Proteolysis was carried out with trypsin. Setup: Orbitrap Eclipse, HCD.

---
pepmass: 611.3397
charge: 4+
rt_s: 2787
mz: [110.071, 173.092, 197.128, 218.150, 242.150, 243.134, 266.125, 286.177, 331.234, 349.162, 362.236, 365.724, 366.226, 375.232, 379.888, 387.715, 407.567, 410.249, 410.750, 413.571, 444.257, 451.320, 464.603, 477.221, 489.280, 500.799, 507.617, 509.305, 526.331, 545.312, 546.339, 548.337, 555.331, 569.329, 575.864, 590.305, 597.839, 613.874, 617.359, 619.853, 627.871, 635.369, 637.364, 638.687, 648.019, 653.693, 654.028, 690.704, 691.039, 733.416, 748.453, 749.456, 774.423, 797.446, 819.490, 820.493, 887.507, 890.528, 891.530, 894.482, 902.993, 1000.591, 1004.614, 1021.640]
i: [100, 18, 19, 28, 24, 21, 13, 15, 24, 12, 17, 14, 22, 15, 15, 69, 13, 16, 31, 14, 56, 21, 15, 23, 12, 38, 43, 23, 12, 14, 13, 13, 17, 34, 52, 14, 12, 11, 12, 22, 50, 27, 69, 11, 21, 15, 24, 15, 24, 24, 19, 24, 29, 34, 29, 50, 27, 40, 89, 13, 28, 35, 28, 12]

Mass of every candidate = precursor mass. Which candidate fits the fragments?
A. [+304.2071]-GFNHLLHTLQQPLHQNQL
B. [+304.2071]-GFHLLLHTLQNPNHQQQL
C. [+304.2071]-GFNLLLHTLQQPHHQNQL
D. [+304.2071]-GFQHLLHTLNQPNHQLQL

D, that is, [+304.2071]-GFQHLLHTLNQPNHQLQL. How many b and y ions match? 5 for A, 2 for B, 2 for C and 19 for D.

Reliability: 0.99
Annotation: 110.071 [immonium H], 242.150 [y2-18], 243.134 [y2-17], 266.125 [QH internal], 349.162 [PNH internal], 362.236 [b1], 379.888 [b7(3+)], 387.715 [b4(2+)], 413.571 [b8(3+)], 444.257 [b5(2+)], 477.221 [QPNH internal], 489.280 [b10(3+)], 500.799 [b6(2+)], 509.305 [b2], 569.329 [b7(2+)], 590.305 [PNHQL internal], 619.853 [b8(2+)], 637.364 [b3], 648.019 [b14(3+)], 690.704 [b15(3+)], 691.039 [b15(3+) 13C], 733.416 [b10(2+)], 774.423 [b4], 797.446 [b11(2+)], 887.507 [b5], 894.482 [b13-17(2+)], 902.993 [b13(2+)], 1000.591 [b6]